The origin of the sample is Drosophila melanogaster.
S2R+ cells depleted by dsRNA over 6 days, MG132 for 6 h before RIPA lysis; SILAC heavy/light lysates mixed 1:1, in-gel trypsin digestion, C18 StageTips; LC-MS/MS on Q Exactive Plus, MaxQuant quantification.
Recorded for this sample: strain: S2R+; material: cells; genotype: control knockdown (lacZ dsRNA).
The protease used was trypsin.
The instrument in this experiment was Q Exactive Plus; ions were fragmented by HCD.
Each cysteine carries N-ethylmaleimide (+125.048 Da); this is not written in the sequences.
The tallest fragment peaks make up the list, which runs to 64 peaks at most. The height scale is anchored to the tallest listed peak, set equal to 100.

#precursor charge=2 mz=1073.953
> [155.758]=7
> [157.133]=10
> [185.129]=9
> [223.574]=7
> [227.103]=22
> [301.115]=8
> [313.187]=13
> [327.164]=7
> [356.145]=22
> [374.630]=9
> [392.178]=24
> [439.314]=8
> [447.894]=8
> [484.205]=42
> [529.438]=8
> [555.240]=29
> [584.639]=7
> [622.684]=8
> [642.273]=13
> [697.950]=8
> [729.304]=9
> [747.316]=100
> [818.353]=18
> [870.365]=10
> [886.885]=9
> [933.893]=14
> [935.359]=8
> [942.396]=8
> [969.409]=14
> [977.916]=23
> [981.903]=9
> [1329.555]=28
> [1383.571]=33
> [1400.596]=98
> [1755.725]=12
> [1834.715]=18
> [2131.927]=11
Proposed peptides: {"ALQGDEENKNDDAPEEQASS": 0.90}
Mods: none | Formula: C84H131N25O41 | Protein match: E3 SUMO-protein ligase RanBP2 (Nup358, A0A0B4K7J2) | Position in protein: 2699-2718 | Organism: Drosophila melanogaster | Measured neutral mass: 2145.891 Da | Order taken from the database: A1-L2, G4-D12, P14-E16
Interpreted peaks:
> [155.758]=7 (unassigned)
> [157.133]=10 (a2)
> [185.129]=9 (b2)
> [223.574]=7 (unassigned)
> [227.103]=22 (int PE)
> [301.115]=8 (int QGD)
> [313.187]=13 (b3)
> [327.164]=7 (unassigned)
> [356.145]=22 (int PEE)
> [374.630]=9 (unassigned)
> [392.178]=24 (y4)
> [439.314]=8 (unassigned)
> [447.894]=8 (unassigned)
> [484.205]=42 (int PEEQ)
> [529.438]=8 (unassigned)
> [555.240]=29 (int PEEQA)
> [584.639]=7 (unassigned)
> [622.684]=8 (unassigned)
> [642.273]=13 (int PEEQAS)
> [697.950]=8 (unassigned)
> [729.304]=9 (y7-H2O)
> [747.316]=100 (y7)
> [818.353]=18 (y8)
> [870.365]=10 (unassigned)
> [886.885]=9 (unassigned)
> [933.893]=14 (b17-NH3(2+))
> [935.359]=8 (unassigned)
> [942.396]=8 (b17(2+))
> [969.409]=14 (b18-NH3(2+))
> [977.916]=23 (b18(2+))
> [981.903]=9 (unassigned)
> [1329.555]=28 (b12)
> [1383.571]=33 (b13-NH3)
> [1400.596]=98 (b13)
> [1755.725]=12 (b16)
> [1834.715]=18 (y17)
> [2131.927]=11 (unassigned)